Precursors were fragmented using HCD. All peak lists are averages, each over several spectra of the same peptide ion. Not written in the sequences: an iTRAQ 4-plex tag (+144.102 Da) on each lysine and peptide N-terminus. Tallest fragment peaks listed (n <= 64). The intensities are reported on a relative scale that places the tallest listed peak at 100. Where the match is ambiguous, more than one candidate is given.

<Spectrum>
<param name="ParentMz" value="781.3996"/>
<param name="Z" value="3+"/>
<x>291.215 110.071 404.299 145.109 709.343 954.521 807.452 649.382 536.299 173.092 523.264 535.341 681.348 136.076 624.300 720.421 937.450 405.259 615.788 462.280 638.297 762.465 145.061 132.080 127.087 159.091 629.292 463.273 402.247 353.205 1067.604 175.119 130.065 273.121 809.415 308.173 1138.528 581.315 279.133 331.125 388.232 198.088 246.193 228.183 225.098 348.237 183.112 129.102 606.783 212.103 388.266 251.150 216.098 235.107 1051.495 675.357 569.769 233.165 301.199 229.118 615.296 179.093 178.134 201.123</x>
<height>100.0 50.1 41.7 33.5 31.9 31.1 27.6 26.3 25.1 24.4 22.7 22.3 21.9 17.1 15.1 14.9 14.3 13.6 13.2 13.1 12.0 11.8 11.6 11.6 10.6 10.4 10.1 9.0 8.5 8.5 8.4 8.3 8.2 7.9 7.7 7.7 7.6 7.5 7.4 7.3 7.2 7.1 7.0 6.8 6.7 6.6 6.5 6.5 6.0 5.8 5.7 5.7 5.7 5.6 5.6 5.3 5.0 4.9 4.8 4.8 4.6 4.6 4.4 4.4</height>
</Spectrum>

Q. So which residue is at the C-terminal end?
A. That is lysine (K).

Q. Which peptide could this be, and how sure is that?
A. YTNWVENSHIFSGQMIK 0.99

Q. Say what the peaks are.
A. y1 at 291.22; immonium H at 110.07; y2 at 404.30; whole tag at 145.11; b4 at 709.34; y7 at 954.52; y6 at 807.45; b3 at 523.26; y3 at 535.34; a4 at 681.35; immonium Y at 136.08; y5 at 720.42; b6 at 937.45; b9++ at 638.30; internal-SG at 145.06; immonium W at 159.09; b9-H2O++ at 629.29; y8 at 1067.60; internal-SGQ at 273.12; b1 at 308.17; b8 at 1138.53; internal-ENS at 331.13; internal-TN-H2O at 198.09; internal-SH at 225.10; internal-HI at 251.15; internal-TN at 216.10; internal-FS at 235.11; b7 at 1051.50; internal-VE at 229.12; internal-VE-CO at 201.12

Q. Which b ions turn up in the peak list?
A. b1, b3, b4, b6, b7, b8 and b9.

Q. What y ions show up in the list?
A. y1, y2, y3, y5, y6, y7 and y8.

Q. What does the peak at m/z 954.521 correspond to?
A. m/z 954.521: y7, the last 7 residues (FSGQMIK), charge 1+.